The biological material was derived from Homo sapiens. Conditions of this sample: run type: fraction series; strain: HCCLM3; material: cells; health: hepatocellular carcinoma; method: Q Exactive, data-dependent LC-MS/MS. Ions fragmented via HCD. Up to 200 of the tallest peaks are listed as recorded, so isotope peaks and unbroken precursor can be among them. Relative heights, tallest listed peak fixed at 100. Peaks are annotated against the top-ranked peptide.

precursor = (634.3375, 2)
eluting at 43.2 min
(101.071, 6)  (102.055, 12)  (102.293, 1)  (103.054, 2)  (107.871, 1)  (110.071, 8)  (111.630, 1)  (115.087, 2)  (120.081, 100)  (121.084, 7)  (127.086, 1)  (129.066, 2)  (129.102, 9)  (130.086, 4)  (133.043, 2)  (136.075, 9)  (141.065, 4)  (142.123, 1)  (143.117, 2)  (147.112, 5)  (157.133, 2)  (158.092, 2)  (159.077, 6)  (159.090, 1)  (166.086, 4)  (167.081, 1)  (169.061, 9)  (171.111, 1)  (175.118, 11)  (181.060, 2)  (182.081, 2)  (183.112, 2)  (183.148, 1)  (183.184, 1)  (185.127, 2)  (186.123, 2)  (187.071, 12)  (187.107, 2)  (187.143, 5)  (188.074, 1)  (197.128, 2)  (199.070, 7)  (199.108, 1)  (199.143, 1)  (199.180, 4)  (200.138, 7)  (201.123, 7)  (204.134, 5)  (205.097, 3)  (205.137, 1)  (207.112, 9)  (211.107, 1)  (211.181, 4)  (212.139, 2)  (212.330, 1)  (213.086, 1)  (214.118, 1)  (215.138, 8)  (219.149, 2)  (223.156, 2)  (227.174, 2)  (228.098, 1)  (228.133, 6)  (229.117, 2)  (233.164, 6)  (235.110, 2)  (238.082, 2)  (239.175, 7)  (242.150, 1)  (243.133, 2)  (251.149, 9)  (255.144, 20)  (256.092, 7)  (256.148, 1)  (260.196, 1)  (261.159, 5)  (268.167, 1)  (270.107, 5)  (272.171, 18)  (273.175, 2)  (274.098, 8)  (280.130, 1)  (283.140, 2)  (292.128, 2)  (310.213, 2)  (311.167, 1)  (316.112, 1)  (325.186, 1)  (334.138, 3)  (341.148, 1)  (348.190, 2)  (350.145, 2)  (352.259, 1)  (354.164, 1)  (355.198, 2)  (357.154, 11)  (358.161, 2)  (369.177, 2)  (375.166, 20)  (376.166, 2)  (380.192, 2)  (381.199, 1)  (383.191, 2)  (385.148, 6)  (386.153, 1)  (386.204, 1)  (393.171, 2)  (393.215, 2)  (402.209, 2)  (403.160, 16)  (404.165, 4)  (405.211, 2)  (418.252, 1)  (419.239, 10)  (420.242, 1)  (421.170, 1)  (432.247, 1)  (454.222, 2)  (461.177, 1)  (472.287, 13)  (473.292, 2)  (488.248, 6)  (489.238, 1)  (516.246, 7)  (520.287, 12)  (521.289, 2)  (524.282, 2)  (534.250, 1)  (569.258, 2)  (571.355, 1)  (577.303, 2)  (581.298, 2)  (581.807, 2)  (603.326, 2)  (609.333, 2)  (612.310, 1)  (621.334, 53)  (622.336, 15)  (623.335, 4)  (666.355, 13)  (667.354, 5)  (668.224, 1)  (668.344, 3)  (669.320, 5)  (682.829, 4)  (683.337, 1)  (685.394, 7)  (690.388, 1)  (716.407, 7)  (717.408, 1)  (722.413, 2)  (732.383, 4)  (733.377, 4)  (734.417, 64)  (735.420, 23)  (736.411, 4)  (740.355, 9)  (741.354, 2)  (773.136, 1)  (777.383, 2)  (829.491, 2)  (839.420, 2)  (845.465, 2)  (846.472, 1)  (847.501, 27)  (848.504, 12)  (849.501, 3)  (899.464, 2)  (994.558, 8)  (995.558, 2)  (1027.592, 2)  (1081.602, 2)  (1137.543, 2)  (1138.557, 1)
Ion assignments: [(102.055, "a1"), (120.081, "immonium F"), (121.084, "immonium F isotope"), (158.092, "y1-NH3"), (159.077, "a2"), (169.061, "b2-H2O"), (175.118, "y1"), (187.071, "b2"), (187.143, "int LT-CO"), (188.074, "b2 isotope"), (197.128, "int LT-H2O"), (199.180, "int LL-CO"), (215.138, "int LT"), (227.174, "int LL"), (233.164, "int FL-CO"), (255.144, "y2-NH3"), (256.092, "b3-H2O"), (256.148, "y2-NH3 isotope"), (261.159, "int FL"), (272.171, "y2"), (273.175, "y2 isotope"), (292.128, "int GSF"), (311.167, "y5 2+"), (348.190, "int SFL"), (402.209, "y3-NH3"), (403.160, "b4-H2O"), (404.165, "b4-H2O isotope"), (405.211, "int GSFL"), (419.239, "y3"), (420.242, "y3 isotope"), (421.170, "b4"), (516.246, "b5-H2O"), (520.287, "y4"), (521.289, "y4 isotope"), (534.250, "b5"), (603.326, "y5-H2O"), (621.334, "y5"), (622.336, "y5 isotope"), (623.335, "y5 2nd isotope"), (716.407, "y6-H2O"), (717.408, "y6-H2O isotope"), (734.417, "y6"), (735.420, "y6 isotope"), (829.491, "y7-H2O"), (847.501, "y7"), (848.504, "y7 isotope"), (849.501, "y7 2nd isotope"), (1081.602, "y9")]
Ranking:
1. EGSFLLTTFPR, secure, 99%
Modified residues: none
Calculated mass: 1266.6608 Da
Matched intensity: 57%
Backbone bonds with an ion: 8 of 10
Protein match: Non-POU domain-containing octamer-binding protein (NONO, Q15233)
Protein positions: 210-220
Species: Homo sapiens
Order not fixed by the main ion series: E1-G2, S3-F4